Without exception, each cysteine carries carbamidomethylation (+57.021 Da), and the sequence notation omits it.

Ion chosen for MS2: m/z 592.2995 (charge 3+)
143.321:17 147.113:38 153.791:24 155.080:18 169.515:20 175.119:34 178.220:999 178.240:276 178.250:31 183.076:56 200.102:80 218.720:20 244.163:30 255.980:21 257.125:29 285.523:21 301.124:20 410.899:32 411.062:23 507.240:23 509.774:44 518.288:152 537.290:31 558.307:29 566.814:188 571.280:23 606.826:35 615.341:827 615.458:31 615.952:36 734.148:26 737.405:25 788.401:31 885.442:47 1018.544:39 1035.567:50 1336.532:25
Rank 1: AQGSSDPPPPQPRPTSR (0.90)
Formula: C74H119N25O26
Bond coverage: 6 of 16
From protein: Putative extensin (At2g46630, Q9ZNU3)
Taxon: Arabidopsis thaliana
Neutral mass: 1773.877 Da
Peptide ends: one end was not made by the enzyme
Residues whose order the peaks leave open: A1-Q2, S4-D6, P9-S16
Peak annotations: 175.119 is y1, 183.076 is b2-NH3, 200.102 is b2, 257.125 is b3, 509.774 is y9-NH3++, 518.288 is y9++, 558.307 is y10-NH3++, 566.814 is y10++, 606.826 is y11-NH3++, 615.341 is y11++, 788.401 is y15++, 1018.544 is y9-NH3, 1035.567 is y9

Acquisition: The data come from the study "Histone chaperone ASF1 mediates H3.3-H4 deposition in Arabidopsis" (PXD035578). The sample comes from Arabidopsis thaliana. Recorded for this sample: strain: Col-0; method: IP-MS, 140 min gradient, Orbitrap. Proteins were cut into peptides with trypsin. The spectra were recorded with HCD fragmentation.